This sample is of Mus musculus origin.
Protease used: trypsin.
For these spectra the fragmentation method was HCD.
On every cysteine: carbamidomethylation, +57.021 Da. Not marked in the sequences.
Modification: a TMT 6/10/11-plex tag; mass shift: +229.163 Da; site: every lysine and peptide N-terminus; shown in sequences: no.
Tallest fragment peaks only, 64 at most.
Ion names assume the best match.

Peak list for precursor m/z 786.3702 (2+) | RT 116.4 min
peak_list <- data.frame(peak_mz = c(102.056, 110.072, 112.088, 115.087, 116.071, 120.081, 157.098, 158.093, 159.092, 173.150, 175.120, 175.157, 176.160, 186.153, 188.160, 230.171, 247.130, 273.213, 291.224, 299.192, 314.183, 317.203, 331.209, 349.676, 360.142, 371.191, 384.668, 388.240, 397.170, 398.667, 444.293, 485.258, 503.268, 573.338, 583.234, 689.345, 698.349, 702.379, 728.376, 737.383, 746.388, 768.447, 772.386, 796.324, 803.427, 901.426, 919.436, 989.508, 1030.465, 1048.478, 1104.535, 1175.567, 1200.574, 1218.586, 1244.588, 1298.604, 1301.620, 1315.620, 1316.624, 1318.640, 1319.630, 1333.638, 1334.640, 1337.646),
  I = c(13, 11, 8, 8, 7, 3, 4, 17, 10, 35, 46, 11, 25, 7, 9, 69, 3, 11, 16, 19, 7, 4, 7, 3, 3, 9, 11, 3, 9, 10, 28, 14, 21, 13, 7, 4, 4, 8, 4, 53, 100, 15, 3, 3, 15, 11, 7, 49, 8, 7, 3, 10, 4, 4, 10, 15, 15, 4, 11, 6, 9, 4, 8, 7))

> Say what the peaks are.
* 175.120 = y1+ +R
* 331.209 = y3+ +GV
* 444.293 = y4+ +L
* 573.338 = y5+ +E
* 702.379 = y6+ +E
* 803.427 = y7+ +T
* 989.508 = y8+ +W
* 1104.535 = y9+ +D
* 1175.567 = y10+ +A
* 397.170 = b1+ +S[Phospho]
* 583.234 = b3+ +AD
* 158.093 = y1-NH3+
* 314.183 = y3-NH3+
* 485.258 = b3-H3PO4+
* 772.386 = b5-H3PO4+
* 901.426 = b6-H3PO4+
* 1030.465 = b7-H3PO4+
* 1200.574 = b9-H3PO4+
* 737.383 = parent-H3PO4++
* 360.142 = int TEE
* 102.056 = Imm-E
* 112.088 = Imm-R-NH3
* 159.092 = Imm-W
* 230.171 = intact tag

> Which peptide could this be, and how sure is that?
* S[Phospho]ADWTEELGVR, 99%